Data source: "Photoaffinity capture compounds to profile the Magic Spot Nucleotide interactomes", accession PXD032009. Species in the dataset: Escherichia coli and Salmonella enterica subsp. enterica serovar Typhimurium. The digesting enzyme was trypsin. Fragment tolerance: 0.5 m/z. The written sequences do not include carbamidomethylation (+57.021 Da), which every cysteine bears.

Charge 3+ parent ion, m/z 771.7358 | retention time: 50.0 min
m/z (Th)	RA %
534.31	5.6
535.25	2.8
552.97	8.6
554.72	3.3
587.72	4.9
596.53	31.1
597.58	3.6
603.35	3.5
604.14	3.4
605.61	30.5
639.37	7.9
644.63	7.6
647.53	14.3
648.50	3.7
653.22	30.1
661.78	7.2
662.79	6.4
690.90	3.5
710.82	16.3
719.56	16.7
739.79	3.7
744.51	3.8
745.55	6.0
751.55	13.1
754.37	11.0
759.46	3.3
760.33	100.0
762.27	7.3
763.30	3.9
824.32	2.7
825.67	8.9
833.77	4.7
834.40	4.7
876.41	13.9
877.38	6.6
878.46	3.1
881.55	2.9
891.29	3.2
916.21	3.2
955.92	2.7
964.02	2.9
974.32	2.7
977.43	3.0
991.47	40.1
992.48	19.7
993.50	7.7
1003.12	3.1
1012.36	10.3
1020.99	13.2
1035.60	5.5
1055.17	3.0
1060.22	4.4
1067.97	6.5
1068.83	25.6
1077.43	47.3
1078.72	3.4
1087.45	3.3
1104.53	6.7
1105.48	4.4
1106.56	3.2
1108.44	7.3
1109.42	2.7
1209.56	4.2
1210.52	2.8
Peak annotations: {"552.97": "y10++", "596.53": "b11-H2O++", "603.35": "y11++", "605.61": "b11++", "710.82": "b13-NH3++ or b13-H2O++", "719.56": "b13++", "754.37": "b7-NH3", "876.41": "y8", "877.38": "y8 iso1", "991.47": "y9", "1104.53": "y10", "1105.48": "y10 iso1", "1108.44": "b10", "1109.42": "b10 iso1", "1209.56": "b11", "1210.52": "b11 iso1"}
Best match: QNSLLNTHVTTIDGEVTTLEK (confidence 0.90)
Modifications: none
Molecular formula: C98H165N27O37
Calculated mass: 2312.1860 Da
Share of listed intensity explained: 32%
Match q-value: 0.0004
Observed mass: 2312.186 Da
Order not fixed by the main ion series: Q1-T10, G14-K21